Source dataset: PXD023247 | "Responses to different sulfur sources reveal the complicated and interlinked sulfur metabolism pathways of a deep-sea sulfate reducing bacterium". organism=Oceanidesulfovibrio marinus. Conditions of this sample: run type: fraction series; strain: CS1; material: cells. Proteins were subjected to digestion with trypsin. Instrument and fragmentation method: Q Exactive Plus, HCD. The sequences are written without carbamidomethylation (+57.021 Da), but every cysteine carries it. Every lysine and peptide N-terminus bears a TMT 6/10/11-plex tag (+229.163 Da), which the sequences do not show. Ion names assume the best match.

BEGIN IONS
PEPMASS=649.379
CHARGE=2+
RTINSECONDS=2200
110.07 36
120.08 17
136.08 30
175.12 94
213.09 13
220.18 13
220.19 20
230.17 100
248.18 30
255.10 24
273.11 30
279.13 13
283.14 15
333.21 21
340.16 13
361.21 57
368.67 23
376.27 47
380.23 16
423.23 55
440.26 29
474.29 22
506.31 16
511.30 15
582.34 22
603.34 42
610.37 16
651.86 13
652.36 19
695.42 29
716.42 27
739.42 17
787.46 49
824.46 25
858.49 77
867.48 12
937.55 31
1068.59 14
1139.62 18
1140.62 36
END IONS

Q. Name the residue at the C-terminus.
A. Arginine, symbol R.

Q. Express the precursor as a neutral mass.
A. (m/z − 1.00728) × 2 = 1296.743 Da.

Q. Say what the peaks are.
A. y1+ = 175.12, y4+ = 440.26, y5+ = 511.30, y6+ = 582.34, y7+ = 695.42, y8+ = 824.46, y9+ = 937.55, b1+ = 361.21, b2+ = 474.29, b3+ = 603.34, b4+ = 716.42, b5+ = 787.46, b6+ = 858.49, y4-NH3+ = 423.23, a1+ = 333.21, cleaved tag = 230.17

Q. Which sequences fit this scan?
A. MIEIAAPPAR
Match probability: 0.99